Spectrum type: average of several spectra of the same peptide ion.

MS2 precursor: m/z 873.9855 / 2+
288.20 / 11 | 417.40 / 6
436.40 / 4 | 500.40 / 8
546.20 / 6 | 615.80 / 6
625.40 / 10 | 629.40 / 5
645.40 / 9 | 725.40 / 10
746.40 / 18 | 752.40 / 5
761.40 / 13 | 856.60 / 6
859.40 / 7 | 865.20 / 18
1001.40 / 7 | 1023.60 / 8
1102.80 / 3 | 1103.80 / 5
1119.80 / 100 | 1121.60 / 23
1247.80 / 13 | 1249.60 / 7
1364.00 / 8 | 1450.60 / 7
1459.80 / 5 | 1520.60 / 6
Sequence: ILASDKPYITVEELR
Conf.: 0.99
Modified residues: none
Monoisotopic mass: 1745.9564 Da
Share of listed intensity explained: 72%
Residues whose order the peaks leave open: A3-D5, L14-R15
Marked peaks:
y2 +LR: 288.20
y3 +E: 417.40
y4 +E: 546.20
y5 +V: 645.40
y6 +T: 746.40
y7 +I: 859.40
y9 +PY: 1119.80
y10 +K: 1247.80
y13 +ASD: 1520.60
y13++: 761.40
b5: 500.40
b7 +KP: 725.40
b9 +YI: 1001.40
b10 +T: 1102.80
b13 +VEE: 1459.80
parent-H2O++: 865.20

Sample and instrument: Species of origin: Danio rerio. Precursor fragmentation: CID. MS2 resolution: low (0.5 m/z tolerance).